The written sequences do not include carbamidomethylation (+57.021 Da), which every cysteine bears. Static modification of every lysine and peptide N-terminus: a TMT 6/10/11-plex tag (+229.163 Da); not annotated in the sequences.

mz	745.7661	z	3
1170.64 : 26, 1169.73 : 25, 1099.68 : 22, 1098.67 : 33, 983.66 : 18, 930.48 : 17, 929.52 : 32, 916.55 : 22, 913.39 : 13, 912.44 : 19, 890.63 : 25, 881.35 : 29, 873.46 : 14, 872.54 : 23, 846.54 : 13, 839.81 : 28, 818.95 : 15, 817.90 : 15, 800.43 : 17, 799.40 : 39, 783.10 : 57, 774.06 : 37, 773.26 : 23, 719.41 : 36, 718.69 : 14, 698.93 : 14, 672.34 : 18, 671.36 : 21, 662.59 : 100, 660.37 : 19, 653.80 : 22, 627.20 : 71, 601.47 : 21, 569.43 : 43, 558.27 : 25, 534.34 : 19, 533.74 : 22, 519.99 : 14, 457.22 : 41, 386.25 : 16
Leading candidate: LVAFLVGHADAIQLTGPQR
Certainty: near certain, 99%
Calculated mass: 2234.2738 Da
Explained intensity: 72%
Bond coverage: 11 of 18
Organism: Paratrimastix pyriformis
Observed mass: 2234.276 Da
Residues whose order the peaks leave open: L1-F4, L5-V6, G16-R19
Peak labels: 457.22 y4+, 533.74 b8++, 558.27 y5+, 569.43 b9++, 627.20 b10++, 660.37 b4+, 662.59 b11++, 671.36 y6+, 719.41 b12++, 774.06 b13-H2O++, 783.10 b13++, 799.40 y7+, 800.43 y7+ iso1, 839.81 b14++, 872.54 b6+, 873.46 b6+ iso1, 912.44 y8+, 913.39 y8+ iso1, 929.52 b7+, 930.48 b7+ iso1, 983.66 y9+, 1098.67 y10+, 1099.68 y10+ iso1, 1169.73 y11+

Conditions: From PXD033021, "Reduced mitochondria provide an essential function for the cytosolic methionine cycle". Taxon: Paratrimastix pyriformis. Experimental condition: material: cells; tmt channels: differential centrifugation subcellular fractions (LOPIT). Proteolysis was carried out with trypsin. Spectra from Orbitrap Fusion, fragmentation method CID. Fragment m/z values are accurate only to about 0.5.